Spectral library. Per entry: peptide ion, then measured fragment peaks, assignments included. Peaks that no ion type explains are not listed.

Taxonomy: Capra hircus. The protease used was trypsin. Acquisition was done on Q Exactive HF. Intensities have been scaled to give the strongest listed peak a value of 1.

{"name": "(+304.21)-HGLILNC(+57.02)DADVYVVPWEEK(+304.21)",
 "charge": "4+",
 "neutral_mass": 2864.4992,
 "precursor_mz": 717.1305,
 "peaks": [[110.071, 0.087, "immonium H"], [133.043, 0.047, "immonium C(cam)"], [136.076, 0.602, "immonium Y"], [250.147, 0.049, "b2^2"], [256.145, 0.174, "PW-28 internal"], [284.139, 0.190, "PW internal"], [306.692, 0.132, "b3^2"], [363.235, 0.127, "b4^2"], [390.110, 0.061, "NC(+57.02)D internal"], [419.777, 0.064, "b5^2"], [442.267, 0.187, "b1"], [451.317, 0.279, "y1"], [462.131, 0.110, "C(+57.02)DAD internal"], [476.796, 0.132, "b6^2"], [496.770, 0.142, "y5^2"], [499.292, 0.081, "b2"], [503.188, 0.054, "LNC(+57.02)D internal"], [556.811, 0.079, "b7^2"], [580.355, 0.163, "y2"], [605.314, 0.050, "b8-18^2"], [612.372, 0.207, "b3"], [614.326, 0.354, "b8^2"], [649.844, 0.083, "b9^2"], [698.850, 0.169, "b10-17^2"], [707.356, 1.000, "b10^2"], [709.399, 0.189, "y3"], [725.461, 0.312, "b4"], [756.892, 0.045, "b11^2"], [838.550, 0.214, "b5"], [895.481, 0.121, "y4"], [952.583, 0.116, "b6"], [992.531, 0.265, "y5"], [1413.707, 0.069, "b10"]]}
Confidence: 0.99

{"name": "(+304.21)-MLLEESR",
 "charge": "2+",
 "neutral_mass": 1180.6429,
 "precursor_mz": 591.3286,
 "peaks": [[102.055, 0.151, "immonium E"], [104.053, 0.091, "immonium M"], [112.088, 0.088, "immonium R-17"], [158.092, 0.312, "y1-17"], [175.119, 0.625, "y1"], [243.134, 0.100, "LE internal"], [245.128, 0.274, "y2-17"], [262.151, 1.000, "y2"], [374.165, 0.075, "y3-17"], [391.194, 0.227, "y3"], [436.250, 0.614, "b1"], [520.242, 0.130, "y4"], [521.343, 0.075, "a2"], [549.334, 0.487, "b2"], [633.320, 0.284, "y5"], [662.420, 0.206, "b3"], [746.407, 0.314, "y6"], [791.465, 0.160, "b4"]]}
Confidence: 0.99

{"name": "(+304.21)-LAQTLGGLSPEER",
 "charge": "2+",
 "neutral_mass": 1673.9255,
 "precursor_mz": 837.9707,
 "peaks": [[101.071, 0.082, "immonium Q"], [112.087, 0.110, "immonium R-17"], [157.097, 0.077, "SP-28 internal"], [158.093, 0.086, "y1-17"], [175.119, 0.684, "y1"], [185.093, 0.078, "SP internal"], [199.108, 0.078, "PE-28 internal"], [201.124, 0.050, "LS internal"], [227.103, 0.151, "PE internal"], [287.136, 0.057, "y2-17"], [304.162, 0.618, "y2"], [329.183, 0.042, "TLGG internal"], [356.144, 0.102, "PEE internal"], [390.298, 0.222, "a1"], [418.292, 1.000, "b1"], [489.331, 0.375, "b2"], [513.230, 0.337, "y4-17"], [530.255, 0.271, "y4"], [600.264, 0.133, "y5-17"], [617.279, 0.079, "y5"], [617.396, 0.243, "b3"], [700.423, 0.101, "b4-18"], [718.432, 0.134, "b4"], [730.378, 0.057, "y6"], [787.399, 0.119, "y7"], [827.394, 0.058, "y8-17"], [831.514, 0.054, "b5"], [844.415, 0.452, "y8"], [945.567, 0.175, "b7"], [957.495, 0.243, "y9"], [1040.533, 0.052, "y10-18"], [1058.544, 0.357, "y10"], [1169.584, 0.125, "y11-17"], [1186.600, 0.338, "y11"], [1257.650, 0.903, "y12"]]}
Confidence: 0.99